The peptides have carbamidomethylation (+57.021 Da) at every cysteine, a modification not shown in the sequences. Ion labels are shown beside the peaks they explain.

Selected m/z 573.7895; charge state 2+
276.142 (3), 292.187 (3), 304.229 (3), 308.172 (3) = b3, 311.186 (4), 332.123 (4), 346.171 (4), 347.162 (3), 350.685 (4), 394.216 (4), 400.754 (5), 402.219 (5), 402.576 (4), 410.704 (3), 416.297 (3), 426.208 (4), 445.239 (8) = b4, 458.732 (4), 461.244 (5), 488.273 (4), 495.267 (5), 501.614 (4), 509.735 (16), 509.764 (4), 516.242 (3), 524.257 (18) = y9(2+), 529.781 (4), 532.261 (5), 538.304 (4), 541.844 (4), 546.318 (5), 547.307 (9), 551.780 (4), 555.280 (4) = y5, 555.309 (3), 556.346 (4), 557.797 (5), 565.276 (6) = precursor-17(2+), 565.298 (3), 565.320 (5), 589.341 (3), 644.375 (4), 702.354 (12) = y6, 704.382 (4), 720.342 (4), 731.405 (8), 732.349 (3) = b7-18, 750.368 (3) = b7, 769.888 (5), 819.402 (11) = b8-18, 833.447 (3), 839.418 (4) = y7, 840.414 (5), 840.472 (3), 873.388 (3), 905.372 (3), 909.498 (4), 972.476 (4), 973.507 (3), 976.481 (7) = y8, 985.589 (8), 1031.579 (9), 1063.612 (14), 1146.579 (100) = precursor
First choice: VAHHFGTSYK (prob. 99%)
Modifications: none
Elemental formula: C53H75N15O14
Calculated mass: 1145.5618 Da
Precursor mass error: +2.3 ppm
Explained intensity: 43%
Bonds covered: 6 of 9
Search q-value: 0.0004

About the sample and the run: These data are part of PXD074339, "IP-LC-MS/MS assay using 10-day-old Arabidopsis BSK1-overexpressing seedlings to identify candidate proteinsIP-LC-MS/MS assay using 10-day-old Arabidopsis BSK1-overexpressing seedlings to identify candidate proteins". The sample was taken from Arabidopsis thaliana. Sample details: material: seedlings; time: 10 days; extract: anti-GFP immunoprecipitation. The proteins had been digested by trypsin. Fragment spectra were generated by CID and measured on timsTOF Pro.